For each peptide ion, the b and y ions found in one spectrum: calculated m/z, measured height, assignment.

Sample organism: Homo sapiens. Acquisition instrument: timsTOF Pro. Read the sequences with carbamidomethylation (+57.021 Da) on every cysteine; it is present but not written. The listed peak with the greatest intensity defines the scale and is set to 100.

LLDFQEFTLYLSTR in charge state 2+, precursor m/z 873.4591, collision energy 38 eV
342.20 65 b3
363.20 19 y3
476.28 40 y4
617.33 18 b5
639.35 53 y5
752.43 81 y6
853.48 86 y7
893.44 79 b7
1000.55 100 y8
1129.59 89 y9
1257.65 40 y10
1383.72 77 b11
1404.72 16 y11

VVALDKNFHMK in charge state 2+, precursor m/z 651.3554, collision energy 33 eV
199.14 100 b2
270.18 94 b3
278.15 51 y2
415.21 48 y3
498.29 49 b5
562.28 43 y4
626.39 20 b6
676.32 30 y5
804.42 83 y6
887.50 28 b8
919.45 62 y7
1024.56 24 b9
1032.53 27 y8
1103.57 91 y9
1155.60 30 b10
1202.64 57 y10

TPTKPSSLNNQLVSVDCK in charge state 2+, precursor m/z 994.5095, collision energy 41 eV
307.14 96 y2
422.17 100 y3
428.25 79 b4
521.24 58 y4
525.30 89 b5
608.27 47 y5
612.34 35 b6
1062.52 82 y9
1380.75 47 b13
1560.77 33 y14
1681.88 81 b16

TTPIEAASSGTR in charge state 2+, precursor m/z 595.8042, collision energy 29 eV
333.19 10 y3
413.24 21 b4
420.22 21 y4
507.25 88 y5
578.29 9 y6
649.33 62 y7
778.37 100 y8
891.45 62 y9
988.51 49 y10

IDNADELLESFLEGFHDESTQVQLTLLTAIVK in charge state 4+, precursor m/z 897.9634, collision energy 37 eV
414.20 95 b4
430.30 66 y4
599.89 100 y11²⁺
644.43 83 y6
658.27 60 b6
663.92 68 y12²⁺
757.52 71 y7
858.57 62 y8
884.44 51 b8
971.65 40 y9
1013.48 37 b9
1099.71 65 y10
1245.57 78 b22²⁺

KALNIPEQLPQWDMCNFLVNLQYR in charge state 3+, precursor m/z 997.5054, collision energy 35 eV
313.22 23 b3
338.18 78 y2
466.24 27 y3
540.35 100 b5
579.32 59 y4
616.85 47 b11²⁺
637.40 27 b6
663.83 59 y10²⁺
693.37 58 y5
709.89 58 b12²⁺
729.36 73 y11²⁺
766.45 43 b7
767.41 60 b13²⁺
792.44 56 y6
832.93 44 b14²⁺
879.91 71 y13²⁺
894.50 58 b8
905.52 55 y7
912.94 35 b15²⁺
992.46 66 y15²⁺
1007.59 24 b9
1043.50 70 b17²⁺
1049.01 70 y16²⁺
1052.59 49 y8
1100.04 53 b18²⁺
1113.04 51 y17²⁺
1149.57 70 b19²⁺
1166.63 12 y9
1226.08 13 y19²⁺
1263.14 11 b21²⁺
1327.17 25 b22²⁺
1408.70 10 b23²⁺
1457.70 37 y11
1533.81 23 b13
1572.73 24 y12

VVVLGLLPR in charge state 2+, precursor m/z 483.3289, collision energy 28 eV
199.14 12 b2
272.17 28 y2
298.21 44 b3
385.26 56 y3
498.34 41 y4
555.36 59 y5
668.45 100 y6
767.51 55 y7
866.58 14 y8

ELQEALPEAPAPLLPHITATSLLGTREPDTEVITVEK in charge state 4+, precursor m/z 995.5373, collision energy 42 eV
276.16 30 y2
409.24 15 y7²⁺
500.24 100 b4
571.27 61 b5
589.36 30 y5
684.36 61 b6
688.42 11 y6
787.41 8 y14²⁺
981.49 20 b9
996.54 22 b19²⁺
1205.64 8 y22²⁺
1254.17 32 y23²⁺
1499.83 73 y28²⁺

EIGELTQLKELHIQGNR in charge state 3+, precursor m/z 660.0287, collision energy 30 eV
243.13 10 b2
300.16 24 b3
362.70 84 y6²⁺
419.24 37 y7²⁺
474.24 29 y4
483.76 54 y8²⁺
542.28 71 b5
587.33 95 y5
604.35 40 y10²⁺
643.33 30 b6
668.38 40 y11²⁺
718.90 100 y12²⁺
724.38 36 y6
775.44 43 y13²⁺
816.95 43 b14²⁺
868.48 53 y15²⁺
902.48 40 b16²⁺
925.02 69 y16²⁺
966.51 10 y8
1012.57 10 b9
1094.61 52 y9
1207.69 12 y10
1254.69 25 b11

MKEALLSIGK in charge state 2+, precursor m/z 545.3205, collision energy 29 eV
147.11 76 y1
260.14 84 b2
317.22 72 y3
389.19 37 b3
404.25 73 y4
460.22 33 b4
517.33 69 y5
573.31 13 b5
630.42 100 y6
701.46 45 y7
830.50 33 y8
943.53 46 b9
958.59 64 y9

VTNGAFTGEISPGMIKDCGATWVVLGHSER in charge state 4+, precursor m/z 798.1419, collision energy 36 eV
293.14 52 y5²⁺
372.19 23 b4
399.22 54 y7²⁺
443.22 41 b5
448.75 56 y8²⁺
528.25 53 y4
585.27 69 y5
590.29 84 b6
627.83 61 y11²⁺
698.36 81 y6
736.36 23 y13²⁺
793.87 68 y14²⁺
797.43 58 y7
857.92 52 y15²⁺
877.41 9 b9
896.49 67 y8
914.46 42 y16²⁺
968.45 11 b19²⁺
1057.02 100 y19²⁺
1077.52 65 b11
1082.57 23 y9
1100.54 39 y20²⁺
1157.08 35 y21²⁺
1183.62 44 y10
1231.60 12 b13
1250.11 59 y23²⁺
1254.66 30 y11
1300.63 47 y24²⁺
1311.68 40 y12
1362.64 54 b14
1374.17 23 y25²⁺
1471.71 10 y13

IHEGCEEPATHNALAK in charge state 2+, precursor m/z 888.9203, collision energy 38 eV
251.15 90 b2
331.23 59 y3
380.19 100 b3
402.27 68 y4
437.21 72 b4
597.24 11 b5
653.37 15 y6
726.29 73 b6
754.42 51 y7
855.33 66 b7
922.51 52 y9
1051.55 23 y10
1180.60 37 y11
1340.63 26 y12
1397.65 27 y13
1526.69 65 y14